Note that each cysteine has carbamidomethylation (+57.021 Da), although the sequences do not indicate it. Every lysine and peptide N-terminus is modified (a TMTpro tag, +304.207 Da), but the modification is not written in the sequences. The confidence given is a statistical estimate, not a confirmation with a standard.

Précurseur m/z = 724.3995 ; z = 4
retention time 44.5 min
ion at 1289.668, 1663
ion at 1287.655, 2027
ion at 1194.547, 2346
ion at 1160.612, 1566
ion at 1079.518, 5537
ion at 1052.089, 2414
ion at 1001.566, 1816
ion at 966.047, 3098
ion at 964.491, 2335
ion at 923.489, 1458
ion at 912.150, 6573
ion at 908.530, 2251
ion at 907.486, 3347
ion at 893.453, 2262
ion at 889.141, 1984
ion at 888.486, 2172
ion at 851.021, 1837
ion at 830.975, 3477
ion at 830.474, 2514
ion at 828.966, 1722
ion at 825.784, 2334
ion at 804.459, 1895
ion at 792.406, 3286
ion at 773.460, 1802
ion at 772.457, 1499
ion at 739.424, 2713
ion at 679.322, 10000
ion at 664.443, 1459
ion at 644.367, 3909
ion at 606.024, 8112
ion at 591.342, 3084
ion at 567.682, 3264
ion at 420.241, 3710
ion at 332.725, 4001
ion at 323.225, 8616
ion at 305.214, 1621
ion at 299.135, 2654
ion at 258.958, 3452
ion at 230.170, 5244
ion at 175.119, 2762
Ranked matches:
* DGSDITAN[Deamidated]DKYGLAAEGKR (0.98)
Chemical formula: C106[13C]21H207N27[15N]6O42
Calculated mass: 2893.5603 Da
Mass error: +3.0 ppm
Explained intensity: 58%
Backbone bonds with an ion: 9 of 18
Protein: Myosin-binding protein C, cardiac-type (Mybpc3, O70468)
Location: 45-63
Protein's organism: Mus musculus
Order not shown by the fragments: G2-D4, K10-E16, G17-K18
Marked peaks: y1 = 175.12, y3 = 664.44, y3++ = 332.73, y10++ = 851.02, y10+++ = 567.68, y11++ = 908.53, y11+++ = 606.02, y12++ = 966.05, y12+++ = 644.37, y13++ = 1001.57, y14++ = 1052.09, y15+++ = 739.42, y18+++ = 825.78, b1 = 420.24, b4 = 679.32, b5 = 792.41, b6 = 893.45, b7 = 964.49, b8 = 1079.52, b9 = 1194.55, b18+++ = 907.49, whole tag = 305.21

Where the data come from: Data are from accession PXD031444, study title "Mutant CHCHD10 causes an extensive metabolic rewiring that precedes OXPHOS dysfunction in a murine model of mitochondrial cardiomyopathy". Organism of origin: Mus musculus. The digestion used trypsin. Data were collected with HCD fragmentation on Orbitrap Fusion Lumos.